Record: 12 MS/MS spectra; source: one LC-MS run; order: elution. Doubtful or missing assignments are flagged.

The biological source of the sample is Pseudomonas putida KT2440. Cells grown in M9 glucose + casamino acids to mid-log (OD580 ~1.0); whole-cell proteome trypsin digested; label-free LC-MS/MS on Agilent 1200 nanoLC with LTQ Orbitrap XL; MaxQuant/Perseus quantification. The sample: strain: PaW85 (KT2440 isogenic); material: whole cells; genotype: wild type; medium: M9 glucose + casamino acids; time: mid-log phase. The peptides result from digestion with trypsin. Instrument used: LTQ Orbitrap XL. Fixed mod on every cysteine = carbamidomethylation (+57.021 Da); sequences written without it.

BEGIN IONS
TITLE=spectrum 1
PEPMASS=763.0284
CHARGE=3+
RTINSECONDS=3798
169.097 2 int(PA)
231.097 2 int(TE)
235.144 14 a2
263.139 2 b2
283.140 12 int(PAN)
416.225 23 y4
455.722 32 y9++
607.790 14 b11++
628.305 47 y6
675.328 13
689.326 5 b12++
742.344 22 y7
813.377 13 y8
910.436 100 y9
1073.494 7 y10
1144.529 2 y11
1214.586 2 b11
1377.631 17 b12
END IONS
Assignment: YVDNHGKVTEAYPANPN(+0.98)GSPR [90%]

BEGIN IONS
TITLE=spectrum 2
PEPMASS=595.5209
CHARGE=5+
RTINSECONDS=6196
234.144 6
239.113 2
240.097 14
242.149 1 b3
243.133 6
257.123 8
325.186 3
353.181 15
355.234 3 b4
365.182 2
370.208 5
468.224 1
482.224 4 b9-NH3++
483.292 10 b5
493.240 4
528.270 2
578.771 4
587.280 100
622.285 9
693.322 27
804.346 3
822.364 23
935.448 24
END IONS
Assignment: ALGLQDMHNVVFYDNIPTLQEKLRR via the M+3 peak [30%]

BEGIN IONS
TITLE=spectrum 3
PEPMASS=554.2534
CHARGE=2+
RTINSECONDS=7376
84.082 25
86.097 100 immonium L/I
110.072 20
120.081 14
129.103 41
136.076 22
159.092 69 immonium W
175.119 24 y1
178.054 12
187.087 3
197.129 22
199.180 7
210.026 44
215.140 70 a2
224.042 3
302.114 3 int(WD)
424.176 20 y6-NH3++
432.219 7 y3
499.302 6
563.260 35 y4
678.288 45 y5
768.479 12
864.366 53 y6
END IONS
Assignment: EIWDMQER via the M+1 peak [99%]

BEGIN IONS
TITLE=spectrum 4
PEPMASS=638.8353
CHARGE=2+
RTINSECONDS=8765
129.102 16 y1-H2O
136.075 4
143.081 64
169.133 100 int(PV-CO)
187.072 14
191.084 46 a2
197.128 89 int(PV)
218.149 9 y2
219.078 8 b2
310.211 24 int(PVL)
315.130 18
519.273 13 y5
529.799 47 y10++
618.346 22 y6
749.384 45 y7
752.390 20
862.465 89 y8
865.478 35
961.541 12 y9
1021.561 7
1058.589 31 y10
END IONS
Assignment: AM(+15.99)PVLMVTAEAK [65%]; SMPVLMVTAEAK [25%]
The evidence is split between these peptides.

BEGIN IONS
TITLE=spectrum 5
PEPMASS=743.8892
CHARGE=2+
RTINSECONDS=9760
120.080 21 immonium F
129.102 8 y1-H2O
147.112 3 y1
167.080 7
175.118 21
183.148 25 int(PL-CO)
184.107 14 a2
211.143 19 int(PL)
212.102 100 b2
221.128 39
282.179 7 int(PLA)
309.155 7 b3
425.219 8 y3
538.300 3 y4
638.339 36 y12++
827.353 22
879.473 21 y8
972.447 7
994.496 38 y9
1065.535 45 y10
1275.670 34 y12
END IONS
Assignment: PNPLAN(+0.98)GQGVIFMK [98%]

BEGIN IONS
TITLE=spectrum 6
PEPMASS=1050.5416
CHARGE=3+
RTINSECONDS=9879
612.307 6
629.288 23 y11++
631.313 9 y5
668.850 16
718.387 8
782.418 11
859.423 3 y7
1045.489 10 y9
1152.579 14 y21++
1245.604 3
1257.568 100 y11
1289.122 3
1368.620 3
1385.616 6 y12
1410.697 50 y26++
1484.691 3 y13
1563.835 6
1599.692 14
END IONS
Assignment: TLLPFSGQPTRPSPAIVQPDADLDEQQAR via the M+2 peak [90%]

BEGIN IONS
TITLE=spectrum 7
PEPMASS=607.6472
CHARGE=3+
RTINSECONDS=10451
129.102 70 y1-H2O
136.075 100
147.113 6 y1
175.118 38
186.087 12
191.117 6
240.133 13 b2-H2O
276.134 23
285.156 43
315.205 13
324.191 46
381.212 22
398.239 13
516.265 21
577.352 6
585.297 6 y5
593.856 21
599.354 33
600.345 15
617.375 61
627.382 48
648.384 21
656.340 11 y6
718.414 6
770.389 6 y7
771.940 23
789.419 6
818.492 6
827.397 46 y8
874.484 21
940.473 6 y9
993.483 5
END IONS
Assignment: EKLPDPAELGNAGSFFK via the M+1 peak [90%]

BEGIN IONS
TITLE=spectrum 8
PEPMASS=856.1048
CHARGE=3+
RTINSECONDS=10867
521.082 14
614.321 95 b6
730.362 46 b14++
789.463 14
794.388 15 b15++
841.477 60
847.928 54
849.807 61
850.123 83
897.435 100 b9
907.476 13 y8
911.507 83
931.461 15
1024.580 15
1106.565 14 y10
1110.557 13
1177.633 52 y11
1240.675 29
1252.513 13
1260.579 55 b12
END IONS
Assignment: RASGELPADFSEKAQAYINEVAAK via the M+1 peak [90%]

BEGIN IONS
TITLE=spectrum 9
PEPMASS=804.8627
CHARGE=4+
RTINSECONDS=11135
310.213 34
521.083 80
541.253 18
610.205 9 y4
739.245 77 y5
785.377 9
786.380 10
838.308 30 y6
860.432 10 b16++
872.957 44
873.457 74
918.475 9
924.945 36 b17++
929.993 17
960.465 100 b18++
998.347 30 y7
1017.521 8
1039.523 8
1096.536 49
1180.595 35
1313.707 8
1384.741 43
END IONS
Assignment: TFDHDQAVVTALHGNLEALNACVECCDR via the M+1 peak [90%]

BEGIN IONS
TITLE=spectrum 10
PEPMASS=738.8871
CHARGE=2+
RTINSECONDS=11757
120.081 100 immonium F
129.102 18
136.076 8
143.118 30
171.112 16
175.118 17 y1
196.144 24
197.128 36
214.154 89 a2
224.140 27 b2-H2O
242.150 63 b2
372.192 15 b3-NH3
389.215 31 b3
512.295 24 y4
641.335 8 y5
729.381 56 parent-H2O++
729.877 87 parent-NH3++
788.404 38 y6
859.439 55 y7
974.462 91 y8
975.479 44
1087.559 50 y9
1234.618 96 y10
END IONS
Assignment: QLFLDAFEHSLR via the M+1 peak [99%]

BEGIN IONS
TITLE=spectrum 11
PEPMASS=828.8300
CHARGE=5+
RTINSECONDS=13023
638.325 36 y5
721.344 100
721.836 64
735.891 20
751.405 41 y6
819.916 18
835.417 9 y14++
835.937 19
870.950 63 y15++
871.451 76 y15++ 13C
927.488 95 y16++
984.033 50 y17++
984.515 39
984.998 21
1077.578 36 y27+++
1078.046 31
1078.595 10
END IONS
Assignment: QQIITADHDQHKEQIAQWLLANETFDKAIIFTNTR via the M+3 peak [55%]

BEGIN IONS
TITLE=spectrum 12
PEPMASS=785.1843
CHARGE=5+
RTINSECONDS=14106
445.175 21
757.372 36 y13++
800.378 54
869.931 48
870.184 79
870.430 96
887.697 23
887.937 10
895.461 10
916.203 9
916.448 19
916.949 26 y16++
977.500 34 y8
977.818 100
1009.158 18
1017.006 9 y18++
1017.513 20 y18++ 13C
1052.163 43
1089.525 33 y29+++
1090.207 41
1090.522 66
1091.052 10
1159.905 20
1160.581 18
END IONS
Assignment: NAMGAPLIESSSFHDALFSLGYVHAGDRIEQMVAMR via the M+1 peak [60%]